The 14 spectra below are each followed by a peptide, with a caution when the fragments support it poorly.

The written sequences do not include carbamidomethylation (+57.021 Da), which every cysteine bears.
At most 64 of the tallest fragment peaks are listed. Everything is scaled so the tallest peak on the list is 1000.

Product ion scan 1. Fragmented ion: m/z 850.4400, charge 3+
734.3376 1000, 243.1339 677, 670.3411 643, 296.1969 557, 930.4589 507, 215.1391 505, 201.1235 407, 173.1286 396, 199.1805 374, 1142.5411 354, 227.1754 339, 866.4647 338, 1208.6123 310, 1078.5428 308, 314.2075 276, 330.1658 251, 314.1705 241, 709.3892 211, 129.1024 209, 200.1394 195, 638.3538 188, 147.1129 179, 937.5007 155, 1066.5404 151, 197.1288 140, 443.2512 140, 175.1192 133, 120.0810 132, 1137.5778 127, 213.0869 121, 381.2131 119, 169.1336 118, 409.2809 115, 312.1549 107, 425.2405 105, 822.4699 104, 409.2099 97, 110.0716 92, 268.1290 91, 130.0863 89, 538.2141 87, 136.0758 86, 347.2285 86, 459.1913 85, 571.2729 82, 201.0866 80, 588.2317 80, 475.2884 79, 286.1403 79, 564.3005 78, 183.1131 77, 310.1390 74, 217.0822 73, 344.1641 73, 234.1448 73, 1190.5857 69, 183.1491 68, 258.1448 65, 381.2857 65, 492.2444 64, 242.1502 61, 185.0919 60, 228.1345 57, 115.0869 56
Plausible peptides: unidentified
Neutral mass: 2548.298 Da

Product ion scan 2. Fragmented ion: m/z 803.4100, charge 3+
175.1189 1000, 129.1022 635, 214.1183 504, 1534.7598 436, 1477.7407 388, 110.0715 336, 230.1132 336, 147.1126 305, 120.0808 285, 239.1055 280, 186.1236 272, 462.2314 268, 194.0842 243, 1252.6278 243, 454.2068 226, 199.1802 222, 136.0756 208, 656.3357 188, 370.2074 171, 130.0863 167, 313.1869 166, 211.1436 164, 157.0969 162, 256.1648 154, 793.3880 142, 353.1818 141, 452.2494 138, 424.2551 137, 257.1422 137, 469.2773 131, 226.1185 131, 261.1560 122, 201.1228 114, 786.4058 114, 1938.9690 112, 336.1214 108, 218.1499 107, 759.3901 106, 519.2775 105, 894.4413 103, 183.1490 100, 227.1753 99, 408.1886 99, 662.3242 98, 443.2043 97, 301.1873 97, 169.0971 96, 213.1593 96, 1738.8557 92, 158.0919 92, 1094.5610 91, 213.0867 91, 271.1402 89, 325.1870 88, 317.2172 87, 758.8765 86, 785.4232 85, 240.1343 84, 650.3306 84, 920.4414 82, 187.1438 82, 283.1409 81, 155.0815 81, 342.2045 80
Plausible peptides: no peptide assigned
Neutral mass: 2407.208 Da

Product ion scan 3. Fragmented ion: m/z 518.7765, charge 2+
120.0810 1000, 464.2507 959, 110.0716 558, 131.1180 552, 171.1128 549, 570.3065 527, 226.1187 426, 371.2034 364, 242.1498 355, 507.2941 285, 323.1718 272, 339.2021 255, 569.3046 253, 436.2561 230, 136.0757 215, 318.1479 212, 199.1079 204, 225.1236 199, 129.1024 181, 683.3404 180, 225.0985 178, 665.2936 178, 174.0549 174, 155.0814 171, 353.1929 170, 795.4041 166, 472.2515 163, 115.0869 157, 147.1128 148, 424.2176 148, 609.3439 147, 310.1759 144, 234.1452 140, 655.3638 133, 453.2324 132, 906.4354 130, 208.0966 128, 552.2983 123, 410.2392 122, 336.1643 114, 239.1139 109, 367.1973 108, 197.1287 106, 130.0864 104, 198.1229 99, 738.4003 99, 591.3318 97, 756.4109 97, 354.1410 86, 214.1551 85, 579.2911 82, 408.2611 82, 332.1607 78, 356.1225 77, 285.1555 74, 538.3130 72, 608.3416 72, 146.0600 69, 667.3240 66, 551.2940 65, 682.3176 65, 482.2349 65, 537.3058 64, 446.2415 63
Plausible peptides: unassigned
Neutral mass: 1035.538 Da

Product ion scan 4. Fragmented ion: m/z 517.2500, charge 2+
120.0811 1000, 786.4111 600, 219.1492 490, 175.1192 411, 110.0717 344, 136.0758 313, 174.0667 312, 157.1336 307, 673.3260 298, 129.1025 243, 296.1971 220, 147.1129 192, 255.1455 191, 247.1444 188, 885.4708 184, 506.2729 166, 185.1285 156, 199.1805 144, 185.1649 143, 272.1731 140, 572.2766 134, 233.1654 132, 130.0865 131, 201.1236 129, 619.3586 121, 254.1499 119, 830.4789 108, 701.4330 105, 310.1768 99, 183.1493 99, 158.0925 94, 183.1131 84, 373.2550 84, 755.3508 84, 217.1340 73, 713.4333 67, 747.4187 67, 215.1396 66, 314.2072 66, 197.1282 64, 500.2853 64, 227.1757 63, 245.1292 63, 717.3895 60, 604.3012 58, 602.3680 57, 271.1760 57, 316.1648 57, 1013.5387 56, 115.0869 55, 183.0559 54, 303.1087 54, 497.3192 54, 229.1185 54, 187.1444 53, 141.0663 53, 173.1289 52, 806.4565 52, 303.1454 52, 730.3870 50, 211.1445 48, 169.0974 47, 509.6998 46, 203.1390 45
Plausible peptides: no confident match
Neutral mass: 1032.485 Da

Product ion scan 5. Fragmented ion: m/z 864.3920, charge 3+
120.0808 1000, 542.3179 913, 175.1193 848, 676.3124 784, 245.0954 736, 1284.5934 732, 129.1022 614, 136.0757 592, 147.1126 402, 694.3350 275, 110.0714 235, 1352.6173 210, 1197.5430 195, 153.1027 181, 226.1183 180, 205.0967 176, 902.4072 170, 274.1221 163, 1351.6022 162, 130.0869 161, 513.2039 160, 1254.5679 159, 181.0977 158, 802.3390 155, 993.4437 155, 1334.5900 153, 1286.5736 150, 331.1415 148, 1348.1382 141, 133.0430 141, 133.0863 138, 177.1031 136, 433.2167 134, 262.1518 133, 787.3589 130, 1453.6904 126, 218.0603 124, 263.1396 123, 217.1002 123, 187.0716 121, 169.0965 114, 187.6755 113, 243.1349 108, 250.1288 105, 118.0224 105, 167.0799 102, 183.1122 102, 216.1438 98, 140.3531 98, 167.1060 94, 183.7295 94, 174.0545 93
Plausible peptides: no confident match
Neutral mass: 2590.154 Da

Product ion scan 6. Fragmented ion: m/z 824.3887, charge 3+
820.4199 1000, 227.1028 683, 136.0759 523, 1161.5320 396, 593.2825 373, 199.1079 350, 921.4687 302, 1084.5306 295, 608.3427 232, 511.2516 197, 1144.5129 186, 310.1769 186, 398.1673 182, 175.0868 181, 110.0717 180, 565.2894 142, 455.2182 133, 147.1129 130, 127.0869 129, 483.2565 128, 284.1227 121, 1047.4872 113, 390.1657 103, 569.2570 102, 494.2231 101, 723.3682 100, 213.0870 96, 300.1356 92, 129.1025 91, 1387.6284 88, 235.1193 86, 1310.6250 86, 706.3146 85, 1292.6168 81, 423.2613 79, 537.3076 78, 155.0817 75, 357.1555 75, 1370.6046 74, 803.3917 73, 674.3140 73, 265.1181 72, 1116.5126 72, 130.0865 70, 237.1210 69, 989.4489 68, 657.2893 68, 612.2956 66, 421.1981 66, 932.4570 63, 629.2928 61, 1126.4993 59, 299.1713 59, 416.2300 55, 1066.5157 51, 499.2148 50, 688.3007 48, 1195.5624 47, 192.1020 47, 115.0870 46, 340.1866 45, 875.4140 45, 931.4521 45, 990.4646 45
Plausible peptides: not identified
Neutral mass: 2470.144 Da

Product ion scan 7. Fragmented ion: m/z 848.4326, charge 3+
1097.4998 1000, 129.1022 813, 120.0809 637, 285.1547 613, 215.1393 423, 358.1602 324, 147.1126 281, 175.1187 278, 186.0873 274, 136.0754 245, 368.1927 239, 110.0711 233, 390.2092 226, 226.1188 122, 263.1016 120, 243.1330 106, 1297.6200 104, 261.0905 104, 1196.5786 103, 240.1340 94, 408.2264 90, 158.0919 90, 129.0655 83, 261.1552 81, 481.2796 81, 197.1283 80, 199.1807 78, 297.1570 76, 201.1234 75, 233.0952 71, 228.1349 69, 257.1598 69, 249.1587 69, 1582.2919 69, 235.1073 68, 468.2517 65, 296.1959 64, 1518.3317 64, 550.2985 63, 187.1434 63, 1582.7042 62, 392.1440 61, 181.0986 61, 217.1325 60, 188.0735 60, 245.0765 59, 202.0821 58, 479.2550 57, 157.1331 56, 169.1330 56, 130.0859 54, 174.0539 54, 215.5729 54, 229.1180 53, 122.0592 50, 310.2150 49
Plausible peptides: unassigned
Neutral mass: 2542.276 Da

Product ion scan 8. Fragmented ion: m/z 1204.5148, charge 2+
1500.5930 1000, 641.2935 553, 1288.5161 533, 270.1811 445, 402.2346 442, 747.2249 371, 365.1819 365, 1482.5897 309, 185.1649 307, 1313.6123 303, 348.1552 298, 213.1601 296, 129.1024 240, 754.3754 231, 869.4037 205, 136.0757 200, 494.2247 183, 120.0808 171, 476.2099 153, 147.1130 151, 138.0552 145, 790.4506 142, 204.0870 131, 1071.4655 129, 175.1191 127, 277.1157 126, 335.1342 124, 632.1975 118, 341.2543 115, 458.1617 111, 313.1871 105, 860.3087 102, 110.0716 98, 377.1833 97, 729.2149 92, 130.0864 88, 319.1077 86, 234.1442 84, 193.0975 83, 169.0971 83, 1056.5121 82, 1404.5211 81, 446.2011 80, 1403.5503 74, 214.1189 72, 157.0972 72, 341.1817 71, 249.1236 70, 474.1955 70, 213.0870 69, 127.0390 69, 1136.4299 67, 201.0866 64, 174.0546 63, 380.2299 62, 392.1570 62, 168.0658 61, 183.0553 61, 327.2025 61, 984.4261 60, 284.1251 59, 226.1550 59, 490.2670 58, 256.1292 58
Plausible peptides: no confident match
Neutral mass: 2407.015 Da

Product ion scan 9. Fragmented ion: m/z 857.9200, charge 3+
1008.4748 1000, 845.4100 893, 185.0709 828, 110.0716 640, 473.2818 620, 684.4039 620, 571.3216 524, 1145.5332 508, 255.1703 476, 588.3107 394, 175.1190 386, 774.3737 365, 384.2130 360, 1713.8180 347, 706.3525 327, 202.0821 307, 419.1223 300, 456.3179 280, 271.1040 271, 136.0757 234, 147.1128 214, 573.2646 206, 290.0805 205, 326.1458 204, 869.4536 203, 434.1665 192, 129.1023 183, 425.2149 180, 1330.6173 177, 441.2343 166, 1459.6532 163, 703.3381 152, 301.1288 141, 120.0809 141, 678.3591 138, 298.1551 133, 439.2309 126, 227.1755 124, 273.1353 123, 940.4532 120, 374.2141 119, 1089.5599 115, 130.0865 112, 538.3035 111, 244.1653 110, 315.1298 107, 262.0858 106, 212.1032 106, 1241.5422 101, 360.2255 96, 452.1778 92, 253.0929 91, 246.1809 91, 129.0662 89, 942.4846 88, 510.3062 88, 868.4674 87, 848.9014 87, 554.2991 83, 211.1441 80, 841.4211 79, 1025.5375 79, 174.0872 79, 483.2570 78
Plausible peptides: no confident match
Neutral mass: 2570.738 Da

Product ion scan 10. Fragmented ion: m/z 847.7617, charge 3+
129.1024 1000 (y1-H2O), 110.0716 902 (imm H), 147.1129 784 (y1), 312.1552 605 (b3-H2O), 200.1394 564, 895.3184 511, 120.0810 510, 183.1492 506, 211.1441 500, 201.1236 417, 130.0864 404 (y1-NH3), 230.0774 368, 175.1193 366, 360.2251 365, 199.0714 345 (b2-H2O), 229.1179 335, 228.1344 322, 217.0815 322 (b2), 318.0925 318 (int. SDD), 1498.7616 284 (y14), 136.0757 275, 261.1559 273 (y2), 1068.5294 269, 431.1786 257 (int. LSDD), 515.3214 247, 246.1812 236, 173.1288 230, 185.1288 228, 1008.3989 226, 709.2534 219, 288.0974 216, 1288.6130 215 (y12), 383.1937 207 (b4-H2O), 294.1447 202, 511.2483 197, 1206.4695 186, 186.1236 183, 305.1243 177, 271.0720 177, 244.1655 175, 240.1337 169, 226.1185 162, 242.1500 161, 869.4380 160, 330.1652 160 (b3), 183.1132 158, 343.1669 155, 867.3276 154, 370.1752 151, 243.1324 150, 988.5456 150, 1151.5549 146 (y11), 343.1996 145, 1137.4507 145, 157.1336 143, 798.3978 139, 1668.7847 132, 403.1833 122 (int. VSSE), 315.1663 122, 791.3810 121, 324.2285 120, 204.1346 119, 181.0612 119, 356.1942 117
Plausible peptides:
1. ESIALSDDLVPIHSSSVSSENLNK (90%)
Theoretical neutral mass: 2540.2606 Da; Precursor mass error: +1.1 ppm; Neutral mass: 2540.263 Da; Stretches of unproven order: E1-S2, A4-V10, P11-I12, S14-L22

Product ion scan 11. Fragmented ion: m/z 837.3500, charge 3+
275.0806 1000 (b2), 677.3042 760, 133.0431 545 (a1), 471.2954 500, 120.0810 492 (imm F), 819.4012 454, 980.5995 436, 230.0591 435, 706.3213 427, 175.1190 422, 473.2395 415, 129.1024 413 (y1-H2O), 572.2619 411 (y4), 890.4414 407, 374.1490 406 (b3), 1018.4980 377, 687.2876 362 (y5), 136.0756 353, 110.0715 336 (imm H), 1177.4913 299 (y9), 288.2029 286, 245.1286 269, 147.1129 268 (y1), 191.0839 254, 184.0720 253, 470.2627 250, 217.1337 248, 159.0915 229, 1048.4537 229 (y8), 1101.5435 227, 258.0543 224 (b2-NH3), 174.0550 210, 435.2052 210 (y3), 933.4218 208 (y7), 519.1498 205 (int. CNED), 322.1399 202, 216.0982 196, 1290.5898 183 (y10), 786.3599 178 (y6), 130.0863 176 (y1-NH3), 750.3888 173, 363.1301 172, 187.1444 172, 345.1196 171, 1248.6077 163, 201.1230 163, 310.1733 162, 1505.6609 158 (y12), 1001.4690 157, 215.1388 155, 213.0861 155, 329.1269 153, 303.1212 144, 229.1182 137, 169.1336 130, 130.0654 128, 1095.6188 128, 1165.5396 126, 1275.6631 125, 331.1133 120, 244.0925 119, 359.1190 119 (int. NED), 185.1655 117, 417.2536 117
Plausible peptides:
1. CNVCNEDINTLEDFVDHCQK (99%)
Theoretical neutral mass: 2509.0308 Da; Precursor mass error: -1.1 ppm; Neutral mass: 2509.028 Da; Stretches of unproven order: C1-N2, C4-I8, N9-T10, C18-Q19

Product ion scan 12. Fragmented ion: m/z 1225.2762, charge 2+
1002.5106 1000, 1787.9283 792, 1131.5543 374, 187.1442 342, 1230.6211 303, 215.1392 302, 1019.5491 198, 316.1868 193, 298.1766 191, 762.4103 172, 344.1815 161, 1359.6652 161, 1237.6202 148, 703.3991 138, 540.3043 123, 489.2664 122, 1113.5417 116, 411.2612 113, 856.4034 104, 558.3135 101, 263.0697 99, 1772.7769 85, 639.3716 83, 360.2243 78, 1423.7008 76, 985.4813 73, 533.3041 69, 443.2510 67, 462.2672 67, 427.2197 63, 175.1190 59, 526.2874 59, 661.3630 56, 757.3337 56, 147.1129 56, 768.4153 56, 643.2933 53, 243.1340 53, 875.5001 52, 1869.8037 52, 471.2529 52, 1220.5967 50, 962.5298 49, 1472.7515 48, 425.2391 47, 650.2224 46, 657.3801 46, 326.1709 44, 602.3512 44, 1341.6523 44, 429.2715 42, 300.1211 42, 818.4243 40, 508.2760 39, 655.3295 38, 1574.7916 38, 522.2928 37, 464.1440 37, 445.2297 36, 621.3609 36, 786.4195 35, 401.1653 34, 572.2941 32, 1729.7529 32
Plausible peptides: no confident match
Neutral mass: 2448.538 Da

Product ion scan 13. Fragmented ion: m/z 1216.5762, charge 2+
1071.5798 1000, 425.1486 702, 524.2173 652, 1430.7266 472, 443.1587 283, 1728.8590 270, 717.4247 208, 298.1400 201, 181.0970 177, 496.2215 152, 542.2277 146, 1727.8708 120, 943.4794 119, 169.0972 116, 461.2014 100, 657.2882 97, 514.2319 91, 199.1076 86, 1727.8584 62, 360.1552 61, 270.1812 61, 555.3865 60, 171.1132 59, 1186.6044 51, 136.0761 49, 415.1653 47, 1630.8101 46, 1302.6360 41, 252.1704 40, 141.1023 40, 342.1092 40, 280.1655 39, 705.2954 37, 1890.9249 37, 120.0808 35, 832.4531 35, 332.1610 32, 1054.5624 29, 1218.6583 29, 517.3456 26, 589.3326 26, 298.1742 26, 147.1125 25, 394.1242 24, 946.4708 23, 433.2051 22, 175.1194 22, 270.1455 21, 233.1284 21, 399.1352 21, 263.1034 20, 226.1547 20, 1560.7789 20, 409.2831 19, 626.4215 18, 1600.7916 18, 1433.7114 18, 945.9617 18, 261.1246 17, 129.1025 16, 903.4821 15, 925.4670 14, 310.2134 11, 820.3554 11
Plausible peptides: none found
Neutral mass: 2431.138 Da

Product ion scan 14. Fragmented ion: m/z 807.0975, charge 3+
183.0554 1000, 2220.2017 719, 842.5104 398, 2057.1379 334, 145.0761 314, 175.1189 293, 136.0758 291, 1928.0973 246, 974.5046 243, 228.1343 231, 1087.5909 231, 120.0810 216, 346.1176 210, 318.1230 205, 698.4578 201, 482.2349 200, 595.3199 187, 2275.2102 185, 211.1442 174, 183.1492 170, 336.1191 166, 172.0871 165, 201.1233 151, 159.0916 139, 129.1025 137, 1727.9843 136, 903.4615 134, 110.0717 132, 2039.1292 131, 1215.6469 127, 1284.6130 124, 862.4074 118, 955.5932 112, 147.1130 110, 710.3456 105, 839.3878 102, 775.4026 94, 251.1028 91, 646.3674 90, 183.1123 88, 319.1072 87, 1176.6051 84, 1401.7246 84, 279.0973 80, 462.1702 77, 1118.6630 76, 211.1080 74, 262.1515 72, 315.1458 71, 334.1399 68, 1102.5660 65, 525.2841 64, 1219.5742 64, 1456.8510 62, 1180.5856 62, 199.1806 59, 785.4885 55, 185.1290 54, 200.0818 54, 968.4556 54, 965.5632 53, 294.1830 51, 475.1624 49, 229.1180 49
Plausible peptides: unidentified
Neutral mass: 2418.271 Da

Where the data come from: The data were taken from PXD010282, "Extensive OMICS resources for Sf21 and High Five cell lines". The study covers Spodoptera frugiperda and Trichoplusia ni. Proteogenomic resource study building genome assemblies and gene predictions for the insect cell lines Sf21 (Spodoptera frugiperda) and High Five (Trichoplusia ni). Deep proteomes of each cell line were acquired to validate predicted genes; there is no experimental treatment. Proteolysis was carried out with trypsin. The peak lists were processed by MaxQuant, which moves fragments of known charge to their 1+ m/z.